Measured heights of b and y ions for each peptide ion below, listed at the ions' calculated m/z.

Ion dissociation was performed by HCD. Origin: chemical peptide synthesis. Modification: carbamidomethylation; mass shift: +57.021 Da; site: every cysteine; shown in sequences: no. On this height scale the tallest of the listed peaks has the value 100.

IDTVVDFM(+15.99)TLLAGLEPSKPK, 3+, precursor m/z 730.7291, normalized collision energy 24
229.118 29 b2
244.166 6 y2
330.166 19 b3
372.261 2 y3
428.250 2 y8²⁺
429.234 9 b4
463.769 2 y9²⁺
528.303 3 b5
556.345 12 y5
643.330 1 b6
685.388 3 y6
700.895 2 y13²⁺
774.429 11 y14²⁺
798.472 3 y7
831.942 40 y15²⁺
855.493 11 y8
881.476 100 y16²⁺
926.531 10 y9
931.011 24 y17²⁺
981.534 53 y18²⁺
1039.048 33 y19²⁺
1151.565 1 b10
1253.746 1 y12

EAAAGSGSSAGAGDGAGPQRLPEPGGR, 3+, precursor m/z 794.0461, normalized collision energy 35
175.119 6 y1
201.087 24 b2
232.140 1 y2
272.124 22 b3
289.162 1 y3
343.161 2 b4
386.215 48 y4
400.183 1 b5
487.215 1 b6
515.257 1 y5
553.807 2 y10²⁺
582.318 4 y11²⁺
612.310 14 y6
617.836 2 y12²⁺
646.347 100 y13²⁺
703.860 3 y14²⁺
725.394 6 y7
732.371 14 y15²⁺
767.890 7 y16²⁺
796.400 37 y17²⁺
831.919 26 y18²⁺
875.435 23 y19²⁺
918.951 14 y20²⁺
947.462 32 y21²⁺
990.978 19 y22²⁺
1019.488 48 y23²⁺
1046.488 3 b24²⁺
1055.007 16 y24²⁺
1090.526 7 y25²⁺
1291.687 2 y13

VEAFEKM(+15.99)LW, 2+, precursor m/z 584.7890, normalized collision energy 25
205.097 48 y1
229.118 85 b2
300.155 28 b3
318.181 10 y2
426.202 5 b7²⁺
435.215 3 y6²⁺
447.224 4 b4
465.217 3 y3
470.733 7 y7²⁺
482.744 3 b8²⁺
535.255 4 y8²⁺
576.266 9 b5
593.312 14 y4
704.361 9 b6
722.354 25 y5
851.397 17 b7
869.423 34 y6
940.460 100 y7
964.481 52 b8
1069.502 15 y8

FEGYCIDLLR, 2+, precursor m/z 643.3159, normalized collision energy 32
175.119 12 y1
277.118 44 b2
288.203 6 y2
315.203 1 y5²⁺
334.140 25 b3
395.218 5 y6²⁺
401.287 19 y3
476.750 1 y7²⁺
497.203 1 b4
505.260 1 y8²⁺
516.314 23 y4
569.782 1 y9²⁺
629.398 25 y5
657.234 1 b5
789.429 53 y6
885.345 1 b7
952.492 14 y7
1009.514 100 y8
1138.556 13 y9

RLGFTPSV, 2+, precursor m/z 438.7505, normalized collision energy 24
118.086 20 y1
205.118 10 y2
270.192 1 b2
288.169 2 b5²⁺
302.171 48 y3
327.214 1 b3
336.695 3 b6²⁺
380.211 6 b7²⁺
403.219 4 y4
474.282 8 b4
575.330 100 b5
672.383 3 b6
759.415 43 b7